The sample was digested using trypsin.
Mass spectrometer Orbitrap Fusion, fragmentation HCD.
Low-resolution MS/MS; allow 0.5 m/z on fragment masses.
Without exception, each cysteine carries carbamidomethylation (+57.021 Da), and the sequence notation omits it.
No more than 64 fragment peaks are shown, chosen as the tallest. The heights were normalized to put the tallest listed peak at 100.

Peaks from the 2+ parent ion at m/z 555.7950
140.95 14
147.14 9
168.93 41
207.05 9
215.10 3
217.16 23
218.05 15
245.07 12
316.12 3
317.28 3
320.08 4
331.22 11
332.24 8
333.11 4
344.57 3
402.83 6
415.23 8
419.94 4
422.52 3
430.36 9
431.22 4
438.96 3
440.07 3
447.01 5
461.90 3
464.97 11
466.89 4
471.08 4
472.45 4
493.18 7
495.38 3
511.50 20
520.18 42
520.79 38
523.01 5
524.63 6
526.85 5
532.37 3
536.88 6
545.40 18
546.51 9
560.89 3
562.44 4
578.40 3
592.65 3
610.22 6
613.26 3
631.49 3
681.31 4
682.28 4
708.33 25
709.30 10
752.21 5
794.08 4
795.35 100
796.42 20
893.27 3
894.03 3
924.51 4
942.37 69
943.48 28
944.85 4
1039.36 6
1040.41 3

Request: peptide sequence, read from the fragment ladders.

For precursor m/z 555.7950 and charge 2+: neutral mass 1109.575 Da.

From the C-terminus, the y series, with water plus one proton (19.018) as its origin:
y1 147.14: +128.12 = K/Q
y3 331.22: +184.08 = a gap consistent with A + L/I, or P + S
y4 430.36: +99.14 = V
y5 545.40: +115.04 = D
y6 708.33: +162.93 = Y
y7 795.35: +87.02 = S
y8 942.37: +147.02 = F
y9 1039.36: +96.99 = P
Spacing between the final y ion and MH+: 71.22 = A

Beginning at a proton (1.007), read the b ions from the N-terminus:
b2 168.93: +167.92 = a gap consistent with A + P
b3 316.12: +147.19 = F
b(n) 681.31: +365.19 = a gap (residues unknown)
b(n) 893.27: +211.96 = a gap consistent with D + P, or L/I + V
The last b ion falls 199.30 short of MH+ minus water, which corresponds to a gap consistent with A + K/Q

b 893.27 plus y 331.22 differs from the neutral mass plus two protons by 112.90 = L/I
b 893.27 plus y 147.14 differs from the neutral mass plus two protons by 71.18 = A

matched_peptide = APFSYDVLAK; calculated_mass = 1109.576 Da. The ladders do not distinguish L from I or K from Q.

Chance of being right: 99%
Peaks accounted for: 140.95 [a_2+], 147.14 [y_1+], 168.93 [b_2+], 316.12 [b_3+], 331.22 [y_3+], 430.36 [y_4+], 511.50 [y_9-H2O++], 520.18 [y_9++], 545.40 [y_5+], 681.31 [b_6+], 708.33 [y_6+], 709.30 [y_6+ isotope], 795.35 [y_7+], 796.42 [y_7+ isotope], 893.27 [b_8+], 924.51 [y_8-H2O+], 942.37 [y_8+], 943.48 [y_8+ isotope], 1039.36 [y_9+], 1040.41 [y_9+ isotope]